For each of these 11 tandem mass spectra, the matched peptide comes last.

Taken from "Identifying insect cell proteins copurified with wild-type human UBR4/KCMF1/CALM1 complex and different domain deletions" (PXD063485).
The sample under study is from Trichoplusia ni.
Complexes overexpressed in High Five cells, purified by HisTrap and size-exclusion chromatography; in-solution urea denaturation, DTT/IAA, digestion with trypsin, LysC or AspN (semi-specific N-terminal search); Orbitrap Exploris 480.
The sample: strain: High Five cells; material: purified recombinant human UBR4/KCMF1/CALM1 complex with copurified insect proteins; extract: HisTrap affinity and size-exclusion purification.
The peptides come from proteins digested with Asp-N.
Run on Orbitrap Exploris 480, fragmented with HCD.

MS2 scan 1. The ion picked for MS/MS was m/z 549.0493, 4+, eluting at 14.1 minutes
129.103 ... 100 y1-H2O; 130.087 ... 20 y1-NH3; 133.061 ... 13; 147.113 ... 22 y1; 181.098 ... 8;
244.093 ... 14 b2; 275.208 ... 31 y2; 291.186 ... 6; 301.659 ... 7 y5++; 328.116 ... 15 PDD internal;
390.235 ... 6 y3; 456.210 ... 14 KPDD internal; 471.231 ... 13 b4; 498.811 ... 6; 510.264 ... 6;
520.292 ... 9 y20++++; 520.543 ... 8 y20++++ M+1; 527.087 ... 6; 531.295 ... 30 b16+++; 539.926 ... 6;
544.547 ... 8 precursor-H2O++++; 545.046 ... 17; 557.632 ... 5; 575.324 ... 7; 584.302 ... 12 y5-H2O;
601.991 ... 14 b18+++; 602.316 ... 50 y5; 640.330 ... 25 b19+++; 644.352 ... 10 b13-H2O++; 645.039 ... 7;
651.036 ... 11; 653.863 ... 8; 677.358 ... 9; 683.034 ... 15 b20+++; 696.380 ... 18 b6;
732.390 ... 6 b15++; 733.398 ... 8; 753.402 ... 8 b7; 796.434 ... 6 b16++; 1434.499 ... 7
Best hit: DQARPKGPNAAKASAKPDDKK (90%)
Modifications: none
Source protein: Zinc finger RNA-binding protein isoform X1 (LOC113503285, A0A7E5WJM6)

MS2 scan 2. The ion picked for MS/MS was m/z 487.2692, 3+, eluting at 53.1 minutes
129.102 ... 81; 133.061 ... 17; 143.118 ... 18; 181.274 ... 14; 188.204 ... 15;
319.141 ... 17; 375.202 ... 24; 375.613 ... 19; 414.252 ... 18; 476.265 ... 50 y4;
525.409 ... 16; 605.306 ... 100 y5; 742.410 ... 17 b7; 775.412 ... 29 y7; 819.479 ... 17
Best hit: DKLKAEGIEARVM (90%)
Modifications: none
Source protein: transketolase (LOC113499721, A0A7E5W6G7)

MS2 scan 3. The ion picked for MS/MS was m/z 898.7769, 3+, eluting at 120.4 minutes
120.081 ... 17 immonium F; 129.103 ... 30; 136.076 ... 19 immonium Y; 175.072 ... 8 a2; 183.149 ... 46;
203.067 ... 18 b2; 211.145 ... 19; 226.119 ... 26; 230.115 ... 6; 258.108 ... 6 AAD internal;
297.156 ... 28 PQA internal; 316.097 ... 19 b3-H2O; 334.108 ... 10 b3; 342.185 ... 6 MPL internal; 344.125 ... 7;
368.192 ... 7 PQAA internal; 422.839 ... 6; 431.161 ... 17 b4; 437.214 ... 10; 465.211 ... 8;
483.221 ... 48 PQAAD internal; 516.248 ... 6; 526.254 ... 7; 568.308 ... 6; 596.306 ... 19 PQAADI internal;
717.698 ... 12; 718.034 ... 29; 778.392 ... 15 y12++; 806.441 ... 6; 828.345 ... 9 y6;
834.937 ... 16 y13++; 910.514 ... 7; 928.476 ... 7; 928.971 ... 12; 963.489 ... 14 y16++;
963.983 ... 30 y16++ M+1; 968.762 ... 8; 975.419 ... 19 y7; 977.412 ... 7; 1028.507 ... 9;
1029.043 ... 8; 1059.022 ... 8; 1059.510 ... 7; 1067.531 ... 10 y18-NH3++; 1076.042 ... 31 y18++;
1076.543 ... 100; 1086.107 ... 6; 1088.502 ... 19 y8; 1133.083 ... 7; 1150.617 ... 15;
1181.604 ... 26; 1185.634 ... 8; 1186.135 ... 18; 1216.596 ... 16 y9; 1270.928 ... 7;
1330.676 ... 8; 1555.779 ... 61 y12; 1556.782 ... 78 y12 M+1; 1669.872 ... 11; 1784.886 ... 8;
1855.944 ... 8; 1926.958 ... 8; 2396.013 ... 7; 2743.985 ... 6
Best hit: DSMPLPQAADIPEIKLFGRWSC(cam)Y (99%)
Modifications: carbamidomethylation on C22

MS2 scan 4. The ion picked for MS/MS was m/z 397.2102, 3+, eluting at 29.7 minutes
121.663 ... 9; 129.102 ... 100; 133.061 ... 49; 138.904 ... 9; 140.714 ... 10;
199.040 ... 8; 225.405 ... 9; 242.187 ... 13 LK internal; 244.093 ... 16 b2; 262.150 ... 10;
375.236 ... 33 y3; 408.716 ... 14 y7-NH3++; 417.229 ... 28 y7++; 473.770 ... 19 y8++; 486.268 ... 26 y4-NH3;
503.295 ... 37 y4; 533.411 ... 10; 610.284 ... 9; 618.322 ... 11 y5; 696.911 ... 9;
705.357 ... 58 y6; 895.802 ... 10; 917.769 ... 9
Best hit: DQLKSDQSRL (99%)
Modifications: none
Source protein: Keratin, type II cytoskeletal 1 (KRT1, P04264)

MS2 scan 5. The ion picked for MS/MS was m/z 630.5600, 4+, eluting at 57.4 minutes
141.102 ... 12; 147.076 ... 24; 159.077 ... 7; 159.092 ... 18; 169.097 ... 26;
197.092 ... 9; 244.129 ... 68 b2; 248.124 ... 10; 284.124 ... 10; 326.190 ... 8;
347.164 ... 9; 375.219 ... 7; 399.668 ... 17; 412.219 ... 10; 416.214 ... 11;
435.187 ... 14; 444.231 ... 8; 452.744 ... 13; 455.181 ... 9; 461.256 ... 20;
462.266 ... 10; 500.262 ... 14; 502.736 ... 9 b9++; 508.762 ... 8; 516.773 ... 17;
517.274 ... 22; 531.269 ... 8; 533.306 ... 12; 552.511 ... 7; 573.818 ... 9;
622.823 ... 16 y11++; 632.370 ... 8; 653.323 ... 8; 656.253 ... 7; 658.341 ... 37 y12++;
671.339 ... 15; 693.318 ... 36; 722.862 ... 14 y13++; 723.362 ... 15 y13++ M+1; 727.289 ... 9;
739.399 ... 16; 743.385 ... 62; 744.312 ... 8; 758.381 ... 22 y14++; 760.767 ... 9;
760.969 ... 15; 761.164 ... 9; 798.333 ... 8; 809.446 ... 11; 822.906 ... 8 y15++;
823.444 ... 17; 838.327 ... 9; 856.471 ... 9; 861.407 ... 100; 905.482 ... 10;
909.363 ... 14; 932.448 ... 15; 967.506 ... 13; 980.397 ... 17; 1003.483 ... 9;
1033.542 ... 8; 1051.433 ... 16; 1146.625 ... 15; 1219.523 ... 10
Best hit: DKRSTAESEAEAC(cam)AAC(cam)VALPARR (90%)
Modifications: carbamidomethylation on C13 and carbamidomethylation on C16
Source protein: Dedicator of cytokinesis protein 1 isoform X1 (LOC113495489, A0A7E5VP45)

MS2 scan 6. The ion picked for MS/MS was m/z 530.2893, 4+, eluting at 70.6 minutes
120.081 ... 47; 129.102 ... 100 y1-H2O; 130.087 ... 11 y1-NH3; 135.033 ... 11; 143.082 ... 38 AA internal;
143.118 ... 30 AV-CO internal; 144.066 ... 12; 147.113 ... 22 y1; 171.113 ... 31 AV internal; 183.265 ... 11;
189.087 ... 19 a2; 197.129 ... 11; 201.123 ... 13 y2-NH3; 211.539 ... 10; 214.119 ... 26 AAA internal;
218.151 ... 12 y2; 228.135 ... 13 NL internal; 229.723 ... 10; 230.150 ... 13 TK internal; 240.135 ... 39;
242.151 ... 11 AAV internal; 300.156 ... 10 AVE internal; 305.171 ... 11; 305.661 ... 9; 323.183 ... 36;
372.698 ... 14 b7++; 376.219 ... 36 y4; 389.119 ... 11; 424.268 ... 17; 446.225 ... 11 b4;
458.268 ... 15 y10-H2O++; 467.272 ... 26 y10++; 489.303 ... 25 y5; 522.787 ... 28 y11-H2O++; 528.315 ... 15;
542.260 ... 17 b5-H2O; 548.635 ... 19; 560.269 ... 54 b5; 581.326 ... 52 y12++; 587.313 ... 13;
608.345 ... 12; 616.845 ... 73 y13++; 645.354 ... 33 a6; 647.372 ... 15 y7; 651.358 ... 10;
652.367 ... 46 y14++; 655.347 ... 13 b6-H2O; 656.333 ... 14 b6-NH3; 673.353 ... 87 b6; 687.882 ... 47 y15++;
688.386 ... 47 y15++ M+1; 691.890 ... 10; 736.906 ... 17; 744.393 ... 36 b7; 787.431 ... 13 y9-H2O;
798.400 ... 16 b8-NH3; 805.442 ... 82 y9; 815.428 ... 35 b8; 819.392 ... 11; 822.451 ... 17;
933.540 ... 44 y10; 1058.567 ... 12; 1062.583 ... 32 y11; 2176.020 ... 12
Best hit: DTTKNLAAAAVEKGTSAIGTAK (99%)
Modifications: none
Source protein: Perilipin-4-like isoform X1 (LOC113502218, A0A7E5WFK9)

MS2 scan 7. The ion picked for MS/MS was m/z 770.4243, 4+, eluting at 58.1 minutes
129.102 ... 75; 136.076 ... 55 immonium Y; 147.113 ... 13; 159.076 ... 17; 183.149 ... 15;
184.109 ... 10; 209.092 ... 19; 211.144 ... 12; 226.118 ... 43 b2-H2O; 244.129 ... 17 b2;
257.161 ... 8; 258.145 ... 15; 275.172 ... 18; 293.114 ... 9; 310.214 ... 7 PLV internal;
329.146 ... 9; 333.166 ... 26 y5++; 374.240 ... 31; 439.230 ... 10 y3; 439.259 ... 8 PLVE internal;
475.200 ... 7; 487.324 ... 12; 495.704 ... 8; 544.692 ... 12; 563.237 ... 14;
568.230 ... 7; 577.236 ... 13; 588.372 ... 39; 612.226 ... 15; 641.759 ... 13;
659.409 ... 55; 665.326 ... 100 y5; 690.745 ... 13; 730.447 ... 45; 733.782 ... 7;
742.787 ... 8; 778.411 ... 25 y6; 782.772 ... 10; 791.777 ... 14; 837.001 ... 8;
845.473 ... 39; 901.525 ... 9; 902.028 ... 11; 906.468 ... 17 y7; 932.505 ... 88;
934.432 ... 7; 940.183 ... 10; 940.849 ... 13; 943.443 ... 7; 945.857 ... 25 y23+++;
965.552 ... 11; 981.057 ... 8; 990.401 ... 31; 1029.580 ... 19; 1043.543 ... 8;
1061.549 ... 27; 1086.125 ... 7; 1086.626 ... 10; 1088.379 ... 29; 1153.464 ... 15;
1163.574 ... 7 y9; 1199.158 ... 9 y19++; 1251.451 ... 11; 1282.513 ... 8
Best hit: DKPLVEPIKHKKFQVQEQQLPETRY (90%)
Modifications: none
Source protein: 116 kDa U5 small nuclear ribonucleoprotein component (LOC113494621, A0A7E5VKK1)

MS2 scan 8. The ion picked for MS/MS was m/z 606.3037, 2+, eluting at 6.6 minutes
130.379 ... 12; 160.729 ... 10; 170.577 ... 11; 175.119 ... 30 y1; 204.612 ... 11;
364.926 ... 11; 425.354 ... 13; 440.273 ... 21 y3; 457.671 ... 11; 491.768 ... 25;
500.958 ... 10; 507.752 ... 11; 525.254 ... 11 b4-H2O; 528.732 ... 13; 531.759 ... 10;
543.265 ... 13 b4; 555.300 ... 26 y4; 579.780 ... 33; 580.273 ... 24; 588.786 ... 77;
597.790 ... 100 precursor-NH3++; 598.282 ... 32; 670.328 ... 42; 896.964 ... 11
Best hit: DDRRNDKHR (99%)
Modifications: none
Source protein: Uncharacterized protein LOC113496134 (LOC113496134, A0A7E5VRY9)

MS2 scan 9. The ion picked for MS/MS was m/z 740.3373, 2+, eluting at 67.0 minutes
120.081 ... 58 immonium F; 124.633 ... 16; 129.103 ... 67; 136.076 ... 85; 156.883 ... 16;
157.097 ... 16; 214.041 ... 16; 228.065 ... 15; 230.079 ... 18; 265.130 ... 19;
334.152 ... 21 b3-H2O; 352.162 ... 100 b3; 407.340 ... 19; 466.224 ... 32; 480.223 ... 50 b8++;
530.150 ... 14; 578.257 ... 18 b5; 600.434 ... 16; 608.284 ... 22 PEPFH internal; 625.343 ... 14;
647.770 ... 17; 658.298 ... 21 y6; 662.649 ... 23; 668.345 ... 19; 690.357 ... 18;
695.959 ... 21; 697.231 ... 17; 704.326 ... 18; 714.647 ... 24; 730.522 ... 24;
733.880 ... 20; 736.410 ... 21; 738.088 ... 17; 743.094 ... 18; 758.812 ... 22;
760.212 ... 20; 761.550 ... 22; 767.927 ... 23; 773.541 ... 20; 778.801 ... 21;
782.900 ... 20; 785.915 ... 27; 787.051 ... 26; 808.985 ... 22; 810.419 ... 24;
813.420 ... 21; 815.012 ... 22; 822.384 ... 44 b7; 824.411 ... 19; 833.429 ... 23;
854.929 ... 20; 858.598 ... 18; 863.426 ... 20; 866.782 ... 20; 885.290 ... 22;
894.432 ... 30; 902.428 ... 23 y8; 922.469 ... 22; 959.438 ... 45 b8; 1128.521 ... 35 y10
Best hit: DVHPEPFHINSMG (90%)
Modifications: none
Source protein: Uncharacterized protein LOC113498449 (LOC113498449, A0A7E5W0W7)

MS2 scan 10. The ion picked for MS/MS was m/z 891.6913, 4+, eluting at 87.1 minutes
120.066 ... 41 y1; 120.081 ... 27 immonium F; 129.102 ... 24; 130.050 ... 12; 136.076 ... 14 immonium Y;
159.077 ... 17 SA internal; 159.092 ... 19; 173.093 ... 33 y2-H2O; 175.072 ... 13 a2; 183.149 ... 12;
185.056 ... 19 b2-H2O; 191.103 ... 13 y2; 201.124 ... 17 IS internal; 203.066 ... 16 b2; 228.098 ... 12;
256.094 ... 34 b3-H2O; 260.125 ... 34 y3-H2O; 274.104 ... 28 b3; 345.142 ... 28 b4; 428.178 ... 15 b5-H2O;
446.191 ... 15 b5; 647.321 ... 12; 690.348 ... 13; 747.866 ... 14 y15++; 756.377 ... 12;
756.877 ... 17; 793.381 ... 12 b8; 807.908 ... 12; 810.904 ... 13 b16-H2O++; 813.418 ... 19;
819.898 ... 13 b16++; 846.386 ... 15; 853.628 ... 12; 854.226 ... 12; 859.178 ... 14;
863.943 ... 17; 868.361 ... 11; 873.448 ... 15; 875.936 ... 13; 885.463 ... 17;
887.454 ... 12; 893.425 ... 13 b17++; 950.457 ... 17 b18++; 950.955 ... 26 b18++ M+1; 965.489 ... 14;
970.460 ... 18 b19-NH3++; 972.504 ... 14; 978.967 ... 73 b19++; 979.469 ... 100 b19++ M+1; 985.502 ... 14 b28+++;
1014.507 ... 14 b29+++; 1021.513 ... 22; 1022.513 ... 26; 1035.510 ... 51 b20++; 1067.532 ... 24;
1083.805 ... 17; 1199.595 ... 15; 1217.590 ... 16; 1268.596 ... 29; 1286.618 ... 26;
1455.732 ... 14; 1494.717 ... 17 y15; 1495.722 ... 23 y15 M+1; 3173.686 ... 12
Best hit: DSAATPIHPRSMISSSFNGLPLSRPNYGSTGSSAT (90%)
Modifications: none
Source protein: Uncharacterized protein LOC113496765 (LOC113496765, A0A7E5VU75)

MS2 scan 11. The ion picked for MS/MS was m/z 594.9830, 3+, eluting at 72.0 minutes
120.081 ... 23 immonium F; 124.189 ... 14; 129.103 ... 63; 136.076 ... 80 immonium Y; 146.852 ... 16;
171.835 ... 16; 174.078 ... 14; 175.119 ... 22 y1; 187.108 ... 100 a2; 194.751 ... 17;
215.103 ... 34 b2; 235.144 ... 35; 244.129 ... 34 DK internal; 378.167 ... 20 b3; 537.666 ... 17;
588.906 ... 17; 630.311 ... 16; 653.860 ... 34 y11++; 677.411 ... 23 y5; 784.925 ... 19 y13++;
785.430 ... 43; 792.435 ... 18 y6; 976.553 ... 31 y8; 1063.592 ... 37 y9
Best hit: DVYVDKSALDFKNLR (99%)
Modifications: none
Source protein: Titin isoform X1 (LOC113495447, A0A7E5VNR1)